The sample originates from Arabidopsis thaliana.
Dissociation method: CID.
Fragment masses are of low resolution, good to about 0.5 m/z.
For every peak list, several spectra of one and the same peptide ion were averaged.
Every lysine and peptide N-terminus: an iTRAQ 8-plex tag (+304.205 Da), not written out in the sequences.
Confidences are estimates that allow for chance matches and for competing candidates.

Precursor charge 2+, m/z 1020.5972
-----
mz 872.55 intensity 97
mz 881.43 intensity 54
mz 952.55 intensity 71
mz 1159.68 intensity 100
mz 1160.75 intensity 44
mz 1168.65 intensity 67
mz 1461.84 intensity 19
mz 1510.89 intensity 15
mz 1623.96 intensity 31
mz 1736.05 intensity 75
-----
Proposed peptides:
- LLEVLSEAMGLEK	90%
Modifications: only the fixed ones; Chemical formula: C77[13C]14H158N20[15N]2O27S; Bonds covered: 3 of 12; From protein: Naringenin,2-oxoglutarate 3-dioxygenase (F3H, Q9S818); Residues: 171-183; Taxon: Arabidopsis thaliana
Marked peaks: b(5) at 872.55, y(5) at 881.43, y(6) at 952.55, b(8) at 1159.68, b(8) 13C at 1160.75, y(8) at 1168.65